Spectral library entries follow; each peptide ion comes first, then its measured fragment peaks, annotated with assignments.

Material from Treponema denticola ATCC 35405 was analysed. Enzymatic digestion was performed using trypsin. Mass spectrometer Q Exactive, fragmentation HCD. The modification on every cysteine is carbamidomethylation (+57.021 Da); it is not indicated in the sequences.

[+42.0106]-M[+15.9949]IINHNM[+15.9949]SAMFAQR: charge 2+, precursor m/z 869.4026
120.081 7 imm F
129.102 11
136.076 4
161.075 52
175.119 17 y1
224.115 5
229.138 6
235.083 6
252.110 13
274.159 100
286.152 4 y2-NH3
298.213 4
301.114 9
302.154 40
374.215 7 y3
415.238 8
420.189 6
446.273 4
448.182 5
459.141 6
521.285 7 y4
572.771 7 y10-CH4SO++
604.767 5 y10++
652.325 6 y5
666.342 4
723.364 10 y6
810.393 13 y7
818.362 4
837.412 5
893.431 18 y8-CH4SO
990.446 4
991.442 5
1007.473 28 y9-CH4SO
1071.462 4 y9
1144.535 17 y10-CH4SO
1177.517 6
1241.553 5
1258.577 23 y11-CH4SO
1354.640 6
1371.660 15 y12-CH4SO
Confidence in the match: 0.99

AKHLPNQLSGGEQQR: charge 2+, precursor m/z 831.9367
126.055 2
129.103 14
130.086 2
134.847 5
138.055 12
147.113 3
168.065 6
175.119 11 y1
182.129 3 b2-H2O
200.139 5 b2
204.087 5
223.155 17 int(HL-CO)
231.124 30
251.151 22 int(HL)
269.160 7
279.146 4
319.188 14 b3-H2O
337.198 8 b3
340.162 4 int(PNQ)
379.246 2 int(KHL)
407.241 13
422.287 5 a4
431.237 4 y3
432.272 6 b4-H2O
433.258 4 b4-NH3
450.284 14 b4
674.322 4 y6
732.372 3 y13++
743.441 3
761.350 7 y7
788.408 9
813.437 4
814.431 4
815.412 3
874.435 4 y8
1002.495 5 y9
1116.541 4 y10
1196.582 6
1213.593 100 y11
1326.682 16 y12
Confidence in the match: 0.99